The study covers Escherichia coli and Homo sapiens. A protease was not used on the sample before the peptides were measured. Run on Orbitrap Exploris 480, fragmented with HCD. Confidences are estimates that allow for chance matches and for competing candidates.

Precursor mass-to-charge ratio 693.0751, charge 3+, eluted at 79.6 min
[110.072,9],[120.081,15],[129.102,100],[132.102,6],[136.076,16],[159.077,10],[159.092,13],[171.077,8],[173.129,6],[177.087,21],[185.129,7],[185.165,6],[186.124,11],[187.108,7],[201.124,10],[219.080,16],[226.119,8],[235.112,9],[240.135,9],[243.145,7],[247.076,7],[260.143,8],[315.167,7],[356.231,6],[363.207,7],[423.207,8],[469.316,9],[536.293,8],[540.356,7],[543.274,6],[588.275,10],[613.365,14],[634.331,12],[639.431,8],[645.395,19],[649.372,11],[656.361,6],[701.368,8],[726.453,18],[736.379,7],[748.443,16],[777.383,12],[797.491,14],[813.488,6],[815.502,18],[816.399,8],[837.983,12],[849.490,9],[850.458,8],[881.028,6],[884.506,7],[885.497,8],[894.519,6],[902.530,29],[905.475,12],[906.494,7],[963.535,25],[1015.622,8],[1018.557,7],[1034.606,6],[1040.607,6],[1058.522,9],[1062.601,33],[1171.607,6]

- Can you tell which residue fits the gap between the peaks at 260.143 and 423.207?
  Between the peaks lies a gap of 163.064, matching tyrosine (Y), for which the residue mass is 163.063.

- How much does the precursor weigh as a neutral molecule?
  Taking the proton mass 1.00728 off the m/z and then multiplying by 3 gives 2076.203 Da.

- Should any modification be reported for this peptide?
  Negative.

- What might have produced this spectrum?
  MKYILVTGGVISGIGKGIIAS
How sure: very high

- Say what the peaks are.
  imm Y	136.076
y2-H2O	159.077
y2	177.087
int. GKG	243.145
b2	260.143
int. VTGG	315.167
int. GIGK	356.231
b3	423.207
b4	536.293
y7	645.395
b5	649.372
b6	748.443
y9-H2O	797.491
y9	815.502
b17^2+	837.983
b7	849.490
y10-NH3	885.497
b18^2+	894.519
y10	902.530
b9	963.535
y11	1015.622
a10	1034.606
b10	1062.601
Further peaks fit a co-eluting peptide: DMNKVLDLELKGDIEKCL, charge 3, m/z 692.70; its peaks: y1 132.102, y2 235.112, b2 247.076, y3 363.207, b6 701.368, y7 777.383, y8 905.475, y9 1018.557, b9 1058.522, b10 1171.607